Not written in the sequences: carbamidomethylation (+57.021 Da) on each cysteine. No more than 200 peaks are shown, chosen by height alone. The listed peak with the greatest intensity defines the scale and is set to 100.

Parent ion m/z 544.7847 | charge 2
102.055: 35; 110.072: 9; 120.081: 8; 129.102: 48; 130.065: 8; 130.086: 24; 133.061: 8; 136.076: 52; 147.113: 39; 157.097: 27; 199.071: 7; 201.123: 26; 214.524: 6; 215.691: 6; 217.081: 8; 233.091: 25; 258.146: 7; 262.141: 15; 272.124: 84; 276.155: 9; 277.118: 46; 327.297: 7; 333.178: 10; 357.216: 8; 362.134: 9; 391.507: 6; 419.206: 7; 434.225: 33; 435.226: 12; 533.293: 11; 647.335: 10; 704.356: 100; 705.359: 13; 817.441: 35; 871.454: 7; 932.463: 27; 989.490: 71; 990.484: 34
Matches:
* VGDLGNVTADK [confident]
Modifications: none | Elemental formula: C45H77N13O18 | Error: +3.6 ppm | Organism: Homo sapiens | Precursor neutral mass: 1087.555 Da | Residues whose order the peaks leave open: none
Assigned peaks:
704.356	y7+
272.124	b3+
989.490	y10+
129.102	a2+
147.113	y1+
817.441	y8+
434.225	y4+
157.097	b2+
932.463	y9+
201.123	int VT
130.086	y1-NH3+
262.141	y2+
705.359	y7+ 13C
435.226	y4+ 13C
533.293	y5+
333.178	y3+
647.335	y6+
258.146	y5-H2O++

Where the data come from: The sample material stems from Homo sapiens. Experimental condition: method: Q Exactive, LC-MS/MS. Ions fragmented via HCD.